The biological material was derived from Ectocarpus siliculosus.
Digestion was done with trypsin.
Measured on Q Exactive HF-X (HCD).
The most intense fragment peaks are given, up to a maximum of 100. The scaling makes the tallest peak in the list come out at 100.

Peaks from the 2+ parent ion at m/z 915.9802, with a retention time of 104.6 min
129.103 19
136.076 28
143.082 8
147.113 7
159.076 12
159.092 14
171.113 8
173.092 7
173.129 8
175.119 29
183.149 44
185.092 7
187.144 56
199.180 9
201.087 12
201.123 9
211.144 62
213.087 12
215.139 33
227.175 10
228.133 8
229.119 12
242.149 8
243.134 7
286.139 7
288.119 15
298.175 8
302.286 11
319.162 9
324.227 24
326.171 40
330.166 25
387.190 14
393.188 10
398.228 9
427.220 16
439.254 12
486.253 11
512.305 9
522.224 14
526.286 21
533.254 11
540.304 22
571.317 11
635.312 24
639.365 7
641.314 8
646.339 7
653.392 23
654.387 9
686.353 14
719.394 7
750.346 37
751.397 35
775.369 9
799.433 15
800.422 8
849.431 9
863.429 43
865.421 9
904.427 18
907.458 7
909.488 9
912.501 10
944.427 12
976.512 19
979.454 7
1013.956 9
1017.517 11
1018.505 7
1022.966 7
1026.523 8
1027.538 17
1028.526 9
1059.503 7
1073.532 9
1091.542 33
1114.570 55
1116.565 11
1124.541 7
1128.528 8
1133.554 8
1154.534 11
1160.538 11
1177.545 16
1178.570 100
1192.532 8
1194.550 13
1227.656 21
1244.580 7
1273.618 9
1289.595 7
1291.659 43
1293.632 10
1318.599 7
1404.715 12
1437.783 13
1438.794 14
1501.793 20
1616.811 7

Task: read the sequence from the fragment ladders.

A neutral mass of 1829.946 Da follows from the precursor at m/z 915.9802 with charge 2+.

The y-ion series, read from the C-terminus, with a start of 19.018 (water plus a proton):
y1 175.119: +156.101 = R
y3 393.188: +218.069 = a gap that fits A + M(+15.99), or M + S (order open)
y4 522.224: +129.036 = E
y5 635.312: +113.088 = L/I
y6 750.346: +115.034 = D
y7 863.429: +113.083 = L/I
y8 976.512: +113.083 = L/I
y9 1091.542: +115.030 = D
y10 1178.570: +87.028 = S
y11 1291.659: +113.089 = L/I
y13 1501.793: +210.134 = a gap that fits L/I + P (order open)
y14 1616.811: +115.018 = D
Going from the last y ion to the whole peptide (MH+): 214.14 = a gap that fits L/I + T (order open)

b ions, from the N-terminus, starting at a proton (1.007):
b2 215.139: +214.132 = a gap that fits L/I + T (order open)
b3 330.166: +115.027 = D
b4 427.220: +97.054 = P
b5 540.304: +113.084 = L/I
b6 653.392: +113.088 = L/I

That gives {214.132}DPLLSDLLDLE{218.069}R; these steps do not settle the rest. Read L as L or I.

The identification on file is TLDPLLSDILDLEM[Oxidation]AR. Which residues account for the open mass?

214.132: TL, 214.132 by calculation
218.069: M[Oxidation]A, 218.073 by calculation
The whole peptide comes to 1829.944 Da, against 1829.946 measured.

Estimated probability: 99%
Ion assignments: y1 175.119, y3 393.188, y4 522.224, y5 635.312, y6 750.346, y7 863.429, y8 976.512, y9 1091.542, y10 1178.570, y11 1291.659, y11++ 646.339, y13 1501.793, y13++ 751.397, y14 1616.811, b2 215.139, b3 330.166, b4 427.220, b5 540.304, b6 653.392, y5-CH4SO 571.317, y7-CH4SO 799.433, y9-CH4SO 1027.538, y9-H2O 1073.532, y10-CH4SO 1114.570, y11-CH4SO 1227.656, a2 187.144, a5 512.305, precursor-NH3++ 907.458, int. PLL 324.227, int. LDP 326.171, int. LDPL 439.254, int. PLLSD 526.286